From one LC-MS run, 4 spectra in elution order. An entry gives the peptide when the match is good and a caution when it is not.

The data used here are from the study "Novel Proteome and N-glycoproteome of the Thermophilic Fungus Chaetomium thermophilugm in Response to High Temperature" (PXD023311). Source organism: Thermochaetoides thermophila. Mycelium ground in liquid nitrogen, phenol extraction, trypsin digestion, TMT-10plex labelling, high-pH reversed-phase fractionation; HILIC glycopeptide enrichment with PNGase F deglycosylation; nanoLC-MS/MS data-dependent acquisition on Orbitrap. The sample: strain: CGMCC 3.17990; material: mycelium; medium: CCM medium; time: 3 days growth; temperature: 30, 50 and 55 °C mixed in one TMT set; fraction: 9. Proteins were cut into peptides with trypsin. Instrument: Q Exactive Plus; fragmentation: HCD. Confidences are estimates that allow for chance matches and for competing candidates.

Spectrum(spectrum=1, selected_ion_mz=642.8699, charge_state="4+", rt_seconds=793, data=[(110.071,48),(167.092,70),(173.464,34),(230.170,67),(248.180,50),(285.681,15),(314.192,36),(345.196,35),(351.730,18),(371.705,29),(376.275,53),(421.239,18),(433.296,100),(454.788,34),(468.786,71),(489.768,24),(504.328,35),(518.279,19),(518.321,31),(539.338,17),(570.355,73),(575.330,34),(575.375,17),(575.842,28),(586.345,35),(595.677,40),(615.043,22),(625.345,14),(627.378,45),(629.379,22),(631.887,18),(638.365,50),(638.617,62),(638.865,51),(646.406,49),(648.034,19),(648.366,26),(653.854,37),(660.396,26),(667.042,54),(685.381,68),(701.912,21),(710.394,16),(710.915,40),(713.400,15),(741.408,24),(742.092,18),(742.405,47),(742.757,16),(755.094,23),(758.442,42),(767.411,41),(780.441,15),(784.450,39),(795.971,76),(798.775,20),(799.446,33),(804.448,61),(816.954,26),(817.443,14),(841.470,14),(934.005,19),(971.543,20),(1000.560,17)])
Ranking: {"(tmt)-DK(tmt)PHVNIGTIGHVDH(cam)GK(tmt)": "65%"}
Fragment matches: 433.30 is y2, 795.97 is b11++, 468.79 is b4++, 230.17 is tag ion, 638.62 is parent-NH3++++, 376.28 is y1, 638.87 is parent-NH3++++ isotope, 638.37 is parent-H2O++++, 110.07 is immonium H, 742.41 is y4, 627.38 is y3, 767.41 is y12++, 710.92 is b9++, 653.85 is y10++, 314.19 is y3++, 345.20 is b1, 518.32 is b5++, 371.71 is y4++, 648.37 is b14+++ isotope, 660.40 is b8++, 816.95 is y13++, 489.77 is y6++, 701.91 is b9-H2O++, 971.54 is b14++, 648.03 is b14+++, 934.01 is y15++, 518.28 is y7++, 421.24 is y5++, 742.09 is y16+++, 631.89 is b7++, 351.73 is b2++, 710.39 is y11++, 841.47 is y5, 625.35 is y9++

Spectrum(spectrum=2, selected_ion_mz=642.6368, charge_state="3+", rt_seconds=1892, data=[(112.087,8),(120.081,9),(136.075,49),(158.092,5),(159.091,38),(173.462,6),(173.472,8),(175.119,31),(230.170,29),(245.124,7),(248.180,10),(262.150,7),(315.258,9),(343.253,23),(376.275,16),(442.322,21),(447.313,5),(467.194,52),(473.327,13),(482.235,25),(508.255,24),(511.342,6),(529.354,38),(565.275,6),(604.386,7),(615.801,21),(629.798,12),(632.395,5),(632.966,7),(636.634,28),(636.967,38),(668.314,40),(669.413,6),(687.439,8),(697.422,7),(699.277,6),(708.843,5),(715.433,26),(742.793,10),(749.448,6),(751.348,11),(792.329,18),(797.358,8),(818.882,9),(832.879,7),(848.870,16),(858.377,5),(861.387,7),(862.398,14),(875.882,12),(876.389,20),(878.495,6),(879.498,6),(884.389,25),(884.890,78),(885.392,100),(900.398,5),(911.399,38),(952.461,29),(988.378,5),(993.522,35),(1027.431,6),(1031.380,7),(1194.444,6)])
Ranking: {"(tmt)-LVSWYDNEWGYSR, carrying a sodium ion in place of a proton (+21.982 Da) at an undetermined site": "90%"}
Source protein: Glyceraldehyde-3-phosphate dehydrogenase (CTHT_0004880, G0RXZ8)
Fragment matches: 136.08 is immonium Y, 668.31 is y5, 636.97 is parent-NH3+++, 159.09 is immonium W, 529.35 is b3, 911.40 is y7, 175.12 is y1, 230.17 is tag ion, 636.63 is parent-H2O+++, 715.43 is b4, 482.24 is y4, 343.25 is b1, 442.32 is b2, 792.33 is y12++, 742.79 is y11++, 315.26 is a1, 797.36 is y6, 112.09 is immonium R-NH3, 687.44 is a4, 1031.38 is y8-NH3, 697.42 is b4-H2O, 262.15 is y2, 245.12 is y2-NH3, 1194.44 is y9-NH3, 699.28 is y10++, 879.50 is b5 isotope, 511.34 is b3-H2O, 878.50 is b5, 158.09 is y1-NH3

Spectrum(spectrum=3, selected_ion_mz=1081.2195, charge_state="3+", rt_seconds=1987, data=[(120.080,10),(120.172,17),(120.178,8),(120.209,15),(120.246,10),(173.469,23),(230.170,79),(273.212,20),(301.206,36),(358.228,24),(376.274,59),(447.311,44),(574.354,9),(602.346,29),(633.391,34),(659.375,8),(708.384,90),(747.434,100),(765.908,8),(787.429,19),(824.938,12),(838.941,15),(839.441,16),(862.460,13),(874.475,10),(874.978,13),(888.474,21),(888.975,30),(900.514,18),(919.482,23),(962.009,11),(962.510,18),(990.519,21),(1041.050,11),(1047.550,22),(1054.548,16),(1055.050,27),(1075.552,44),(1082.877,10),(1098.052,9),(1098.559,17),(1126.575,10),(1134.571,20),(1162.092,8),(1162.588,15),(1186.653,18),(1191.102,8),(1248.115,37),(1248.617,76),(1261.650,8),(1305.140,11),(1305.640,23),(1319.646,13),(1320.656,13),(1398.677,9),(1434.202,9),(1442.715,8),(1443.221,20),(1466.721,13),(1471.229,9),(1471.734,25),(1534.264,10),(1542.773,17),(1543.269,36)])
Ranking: {"(tmt)-AGPFGQLFRPDNFVFGQSGAGN(deam)NWAK(tmt)": "99%"}
Source protein: Tubulin beta chain (CTHT_0041050, G0SA54)
Fragment matches: 747.43 is y4, 708.38 is b11++, 230.17 is tag ion, 1248.62 is b22++ isotope, 376.27 is y1, 1075.55 is parent-NH3+++, 447.31 is y2, 1248.12 is b22++, 301.21 is b1, 633.39 is y3, 888.98 is b14++ isotope, 602.35 is b4, 1055.05 is b17++ isotope, 1471.73 is y25++ isotope, 358.23 is b2, 919.48 is y6, 1305.64 is b23++ isotope, 888.47 is b14++, 990.52 is y7, 273.21 is a1, 1443.22 is y24++ isotope, 1134.57 is y9, 787.43 is b6, 900.51 is b7, 1186.65 is b9-NH3, 962.51 is b15++ isotope, 839.44 is b13++ isotope, 1054.55 is b17++, 1162.59 is b20++ isotope, 838.94 is b13++, 1320.66 is y22++, 1319.65 is y11, 1466.72 is y12, 862.46 is y5, 962.01 is b15++, 1305.14 is b23++, 120.08 is immonium F, 1126.58 is b19++, 1434.20 is y24-NH3++, 574.35 is a4, 1471.23 is y25++, 1162.09 is b20++, 1442.72 is y24++, 659.38 is b5

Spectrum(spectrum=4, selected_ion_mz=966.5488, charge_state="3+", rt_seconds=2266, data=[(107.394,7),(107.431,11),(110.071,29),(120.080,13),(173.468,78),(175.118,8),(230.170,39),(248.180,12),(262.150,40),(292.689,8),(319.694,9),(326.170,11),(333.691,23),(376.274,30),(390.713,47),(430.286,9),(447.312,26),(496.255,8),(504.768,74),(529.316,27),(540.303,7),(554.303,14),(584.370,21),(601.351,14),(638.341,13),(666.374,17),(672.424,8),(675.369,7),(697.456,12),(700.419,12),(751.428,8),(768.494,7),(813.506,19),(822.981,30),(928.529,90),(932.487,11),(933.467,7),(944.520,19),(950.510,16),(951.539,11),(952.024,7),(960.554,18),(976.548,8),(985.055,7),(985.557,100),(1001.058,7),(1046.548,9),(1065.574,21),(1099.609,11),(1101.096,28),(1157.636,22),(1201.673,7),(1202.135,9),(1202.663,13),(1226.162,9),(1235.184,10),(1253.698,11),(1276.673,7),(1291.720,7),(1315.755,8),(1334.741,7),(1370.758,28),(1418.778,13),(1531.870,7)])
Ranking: {"(tmt)-SLGNVIDPLDIISGIELEALHAK(tmt), carrying a sodium ion in place of a proton (+21.982 Da) at an undetermined site": "90%"}
Source protein: Valine--tRNA ligase, mitochondrial (CTHT_0011860, G0S102)
Fragment matches: 985.56 is y16++, 928.53 is b7, 230.17 is tag ion, 376.27 is y1, 822.98 is y13++, 110.07 is immonium H, 447.31 is y2, 584.37 is y3, 813.51 is b6, 960.55 is parent-H2O+++, 666.37 is y10++, 601.35 is b4, 1418.78 is y11, 697.46 is y4, 700.42 is b5, 1253.70 is b10, 326.17 is internal-IDP, 1099.61 is y18++, 430.29 is b2, 1226.16 is b21++, 672.42 is a5, 976.55 is y16-H2O++, 292.69 is y3++, 768.49 is y5, 1531.87 is y12